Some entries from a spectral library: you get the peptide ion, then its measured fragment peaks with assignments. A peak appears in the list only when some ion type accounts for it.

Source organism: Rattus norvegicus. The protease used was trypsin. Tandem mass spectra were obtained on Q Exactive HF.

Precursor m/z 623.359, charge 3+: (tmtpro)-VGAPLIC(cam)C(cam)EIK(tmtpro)
• 183.1492(2.8) = int(PL-CO)
• 211.1442(3.8) = int(PL)
• 262.0857(3.6) = int(C(cam)E-CO)
• 274.1222(3.1) = int(IC(cam))
• 290.0807(6.3) = int(C(cam)E)
• 293.0736(1.4) = int(C(cam)C(cam)-CO)
• 305.2146(5.4) = whole tag
• 321.0688(8.0) = int(C(cam)C(cam))
• 376.2881(3.1) = a(1)
• 404.2833(12.2) = b(1)
• 418.2374(1.3) = y(4)-H2O^2
• 450.1112(9.7) = int(C(cam)C(cam)E)
• 451.3201(62.8) = y(1)
• 461.3047(12.6) = b(2)
• 498.2524(1.2) = y(5)-H2O^2
• 504.3470(7.7) = a(3)
• 532.3417(79.8) = b(3)
• 563.1954(1.4) = int(IC(cam)C(cam)E)
• 564.4042(39.3) = y(2)
• 629.3943(21.9) = b(4)
• 675.4366(5.3) = y(3)-H2O
• 693.4470(19.6) = y(3)
• 714.4836(15.4) = a(5)
• 742.4786(100.0) = b(5)
• 827.5674(6.0) = a(6)
• 853.4771(18.9) = y(4)
• 855.5623(32.4) = b(6)
• 995.4986(1.5) = y(5)-H2O
• 996.4825(1.8) = y(5)-NH3
• 1013.5082(14.6) = y(5)
• 1015.5925(4.2) = b(7)
• 1126.5942(1.7) = y(6)
Assignment confidence: very high, 99%